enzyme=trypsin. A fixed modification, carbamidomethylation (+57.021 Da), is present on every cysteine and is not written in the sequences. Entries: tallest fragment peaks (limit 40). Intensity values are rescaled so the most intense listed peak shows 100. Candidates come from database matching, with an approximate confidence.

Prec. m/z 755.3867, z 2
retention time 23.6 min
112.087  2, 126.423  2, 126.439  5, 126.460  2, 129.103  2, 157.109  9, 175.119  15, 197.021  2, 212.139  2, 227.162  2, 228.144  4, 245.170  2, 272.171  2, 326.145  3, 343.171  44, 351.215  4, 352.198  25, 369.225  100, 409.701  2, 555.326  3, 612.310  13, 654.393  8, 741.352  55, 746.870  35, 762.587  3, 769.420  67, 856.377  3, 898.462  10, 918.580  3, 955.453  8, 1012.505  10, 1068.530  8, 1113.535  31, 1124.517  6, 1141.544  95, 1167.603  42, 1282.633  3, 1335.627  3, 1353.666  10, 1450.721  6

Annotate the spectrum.
369.225 = y_3; 1141.544 = b_10; 769.420 = b_7; 741.352 = y_6; 343.171 = b_3; 1167.603 = y_10; 746.870 = parent-NH3++; 352.198 = y_3-NH3; 175.119 = y_1; 612.310 = y_5; 898.462 = b_8; 1012.505 = b_9; 1353.666 = y_12; 157.109 = y_1-H2O; 1068.530 = y_9; 654.393 = b_6; 955.453 = y_8; 1124.517 = b_10-NH3; 228.144 = b_2; 351.215 = y_3-H2O; 1282.633 = y_11; 555.326 = b_5; 856.377 = y_7; 326.145 = b_3-NH3; 272.171 = y_2; 112.087 = Imm-R-NH3

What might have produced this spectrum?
{"RADVLVDENEPPR": "99%"}

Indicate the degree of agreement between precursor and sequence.
The computed m/z is 755.3864; the error is therefore +0.3 ppm.

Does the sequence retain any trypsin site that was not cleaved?
1 left uncut: after R1.

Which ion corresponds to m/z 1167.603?
Ion: y_10. m/z: 1167.603. Corresponds to the last 10 residues (VLVDENEPPR), charge 1+.